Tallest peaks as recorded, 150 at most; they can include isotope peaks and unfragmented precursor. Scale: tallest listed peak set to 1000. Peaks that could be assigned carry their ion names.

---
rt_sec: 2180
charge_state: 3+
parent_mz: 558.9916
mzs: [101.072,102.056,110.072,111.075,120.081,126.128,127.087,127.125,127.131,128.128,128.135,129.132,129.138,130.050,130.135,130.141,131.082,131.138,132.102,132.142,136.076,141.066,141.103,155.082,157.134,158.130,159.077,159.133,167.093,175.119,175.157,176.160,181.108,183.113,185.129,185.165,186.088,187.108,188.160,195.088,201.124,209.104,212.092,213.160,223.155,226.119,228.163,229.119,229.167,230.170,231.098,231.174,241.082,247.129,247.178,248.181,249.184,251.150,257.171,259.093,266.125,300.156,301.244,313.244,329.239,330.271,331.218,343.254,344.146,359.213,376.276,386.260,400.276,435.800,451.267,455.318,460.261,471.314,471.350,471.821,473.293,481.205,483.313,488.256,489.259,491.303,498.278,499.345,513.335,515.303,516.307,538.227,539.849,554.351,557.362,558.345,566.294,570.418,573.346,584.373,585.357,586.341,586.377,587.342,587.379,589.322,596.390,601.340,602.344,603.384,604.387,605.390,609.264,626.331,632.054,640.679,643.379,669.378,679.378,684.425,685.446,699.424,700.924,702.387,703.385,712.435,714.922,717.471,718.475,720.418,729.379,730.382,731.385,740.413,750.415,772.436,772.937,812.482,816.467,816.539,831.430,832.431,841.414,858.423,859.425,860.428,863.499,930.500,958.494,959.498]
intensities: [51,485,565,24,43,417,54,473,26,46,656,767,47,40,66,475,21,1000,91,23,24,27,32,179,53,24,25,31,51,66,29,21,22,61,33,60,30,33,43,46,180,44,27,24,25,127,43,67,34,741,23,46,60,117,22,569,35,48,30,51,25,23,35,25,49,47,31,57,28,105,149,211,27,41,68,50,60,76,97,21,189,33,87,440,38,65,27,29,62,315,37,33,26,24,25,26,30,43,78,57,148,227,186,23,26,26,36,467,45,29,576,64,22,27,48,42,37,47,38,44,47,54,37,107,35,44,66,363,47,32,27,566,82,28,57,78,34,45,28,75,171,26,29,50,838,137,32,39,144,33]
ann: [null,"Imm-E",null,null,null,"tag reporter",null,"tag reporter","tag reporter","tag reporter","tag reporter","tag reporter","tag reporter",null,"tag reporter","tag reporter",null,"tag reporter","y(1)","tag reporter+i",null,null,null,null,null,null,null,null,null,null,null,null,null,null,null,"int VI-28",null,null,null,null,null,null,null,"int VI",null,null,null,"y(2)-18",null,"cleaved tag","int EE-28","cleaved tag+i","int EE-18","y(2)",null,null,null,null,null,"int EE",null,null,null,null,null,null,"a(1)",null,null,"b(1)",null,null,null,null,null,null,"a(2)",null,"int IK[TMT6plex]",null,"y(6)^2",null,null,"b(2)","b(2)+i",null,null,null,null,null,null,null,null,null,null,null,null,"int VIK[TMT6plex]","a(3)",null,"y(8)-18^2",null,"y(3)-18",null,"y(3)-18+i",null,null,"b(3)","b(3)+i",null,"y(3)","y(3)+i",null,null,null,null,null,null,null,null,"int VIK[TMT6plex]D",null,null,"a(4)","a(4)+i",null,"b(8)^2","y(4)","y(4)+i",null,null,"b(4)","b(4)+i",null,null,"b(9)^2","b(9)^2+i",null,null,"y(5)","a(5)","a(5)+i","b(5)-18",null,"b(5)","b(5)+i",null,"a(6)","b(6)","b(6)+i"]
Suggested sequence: [TMT6plex]-EELEEVIK[TMT6plex]DI (near certain)
Calculated mass: 1673.9493 Da | Explained intensity: 66% | Protein match: Proteasome subunit alpha type-5 (PSMA5, P28066) | Observed mass: 1673.953 Da

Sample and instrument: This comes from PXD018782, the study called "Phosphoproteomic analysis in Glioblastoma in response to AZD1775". The material is from Homo sapiens. Enzymatic digestion was performed using trypsin. Fragmented using HCD.